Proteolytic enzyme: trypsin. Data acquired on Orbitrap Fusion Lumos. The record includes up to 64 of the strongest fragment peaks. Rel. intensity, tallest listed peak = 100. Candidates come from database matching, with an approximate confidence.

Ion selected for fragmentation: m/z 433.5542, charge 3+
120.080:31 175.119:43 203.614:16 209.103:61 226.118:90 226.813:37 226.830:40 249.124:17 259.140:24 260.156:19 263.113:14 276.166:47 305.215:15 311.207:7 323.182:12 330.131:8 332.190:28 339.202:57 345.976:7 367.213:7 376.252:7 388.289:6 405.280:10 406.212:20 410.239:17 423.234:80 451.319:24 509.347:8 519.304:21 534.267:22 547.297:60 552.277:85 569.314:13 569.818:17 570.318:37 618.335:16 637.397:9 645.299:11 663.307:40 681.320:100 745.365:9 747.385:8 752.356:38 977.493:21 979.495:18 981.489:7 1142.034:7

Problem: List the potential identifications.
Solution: {"AHPQLAEEFTR": "99%"}

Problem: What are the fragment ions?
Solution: y1 = 175.119 | y2 = 276.166 | y3 = 423.234 | y4 = 552.277 | y5 = 681.320 | y6 = 752.356 | b2 = 209.103 | b5 = 547.297 | b6 = 618.335 | b7 = 747.385 | y2-17 = 259.140 | y3-17 = 406.212 | y4-18 = 534.267 | y5-18 = 663.307 | a5 = 519.304 | int(PQ) = 226.118 | int(FT) = 249.124 | int(AEE) = 330.131 | int(PQL) = 339.202 | int(PQLA) = 410.239 | imm(F) = 120.080